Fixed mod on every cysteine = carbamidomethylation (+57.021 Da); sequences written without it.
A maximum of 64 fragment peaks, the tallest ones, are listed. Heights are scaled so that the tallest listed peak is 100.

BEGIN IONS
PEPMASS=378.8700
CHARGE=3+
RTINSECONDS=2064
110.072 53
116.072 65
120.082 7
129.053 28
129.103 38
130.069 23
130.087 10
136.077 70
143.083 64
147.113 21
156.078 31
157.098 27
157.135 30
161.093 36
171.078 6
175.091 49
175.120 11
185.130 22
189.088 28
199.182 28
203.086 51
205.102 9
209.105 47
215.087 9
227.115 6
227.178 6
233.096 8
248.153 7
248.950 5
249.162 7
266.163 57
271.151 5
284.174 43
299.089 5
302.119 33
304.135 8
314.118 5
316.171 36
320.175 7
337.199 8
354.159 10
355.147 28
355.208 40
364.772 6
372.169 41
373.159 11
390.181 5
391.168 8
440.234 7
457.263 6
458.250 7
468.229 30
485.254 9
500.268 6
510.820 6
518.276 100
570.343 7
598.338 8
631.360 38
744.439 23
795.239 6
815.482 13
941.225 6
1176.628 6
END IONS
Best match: STMALIYAHK (confidence 90%)
Modified residues: none
Molecular formula: C51H83N13O14S
Monoisotopic mass: 1133.5903 Da
Share of listed intensity explained: 51%
Cleavages seen: 8 of 9
Species: Homo sapiens
Measured neutral mass: 1133.588 Da
Residues the ladder does not order: S1-T2
What each peak is: 110.07 -> imm(H), 129.10 -> y1-H2O, 130.09 -> y1-NH3, 136.08 -> imm(Y), 147.11 -> y1, 161.09 -> a2, 171.08 -> b2-H2O, 189.09 -> b2, 266.16 -> y2-H2O, 284.17 -> y2, 302.12 -> b3-H2O, 304.14 -> internal-TMA, 316.17 -> internal-MAL, 337.20 -> y3-H2O, 355.21 -> y3, 372.17 -> internal-YAH, 373.16 -> b4-H2O, 391.17 -> b4, 485.25 -> internal-IYAH, 500.27 -> y4-H2O, 518.28 -> y4, 631.36 -> y5, 744.44 -> y6, 815.48 -> y7

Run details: Species sampled: Homo sapiens. How were the ions fragmented? By HCD.